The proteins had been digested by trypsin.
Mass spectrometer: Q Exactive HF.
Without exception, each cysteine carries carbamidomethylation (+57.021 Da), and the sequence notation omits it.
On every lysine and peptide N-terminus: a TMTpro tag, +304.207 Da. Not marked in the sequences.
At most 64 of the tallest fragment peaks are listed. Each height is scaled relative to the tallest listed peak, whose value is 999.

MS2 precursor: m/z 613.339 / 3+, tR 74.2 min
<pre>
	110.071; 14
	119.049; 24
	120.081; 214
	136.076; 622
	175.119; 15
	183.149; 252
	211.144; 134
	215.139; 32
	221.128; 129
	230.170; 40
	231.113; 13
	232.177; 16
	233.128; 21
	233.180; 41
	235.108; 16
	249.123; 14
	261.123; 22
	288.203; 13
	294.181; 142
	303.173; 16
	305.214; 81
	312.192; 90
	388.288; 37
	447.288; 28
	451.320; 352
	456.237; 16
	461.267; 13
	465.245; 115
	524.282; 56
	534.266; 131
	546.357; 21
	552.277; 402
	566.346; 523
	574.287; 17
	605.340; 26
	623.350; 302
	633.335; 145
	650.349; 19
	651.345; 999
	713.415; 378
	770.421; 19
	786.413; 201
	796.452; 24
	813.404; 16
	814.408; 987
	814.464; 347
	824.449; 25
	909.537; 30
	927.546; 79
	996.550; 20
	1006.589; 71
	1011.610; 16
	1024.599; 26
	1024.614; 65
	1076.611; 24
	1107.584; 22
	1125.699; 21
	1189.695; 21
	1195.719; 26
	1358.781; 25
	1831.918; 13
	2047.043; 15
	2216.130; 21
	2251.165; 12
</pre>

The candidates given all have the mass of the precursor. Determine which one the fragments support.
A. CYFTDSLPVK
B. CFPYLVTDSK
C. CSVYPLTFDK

Answer: C

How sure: very high
Fragment assignments: b3 at 651.345 | b4 at 814.408 | imm(Y) at 136.076 | y2 at 566.346 | b2 at 552.277 | y3 at 713.415 | y1 at 451.320 | y4 at 814.464 | a3 at 623.350 | int. PL-CO at 183.149 | imm(F) at 120.081 | a4 at 786.413 | b3-H2O at 633.335 | int. PLT-H2O at 294.181 | int. PL at 211.144 | b2-H2O at 534.266 | int. TF-CO at 221.128 | b1 at 465.245 | int. PLT at 312.192 | intact tag at 305.214 | y5 at 927.546 | y6-H2O at 1006.589 | a2 at 524.282 | int. LT at 215.139 | y5-H2O at 909.537 | y6 at 1024.599 | y4-H2O at 796.452 | int. YP at 261.123 | b7-H2O at 1107.584 | int. YP-CO at 233.128 | int. PLTFD at 574.287 | int. TF at 249.123 | int. TF-H2O at 231.113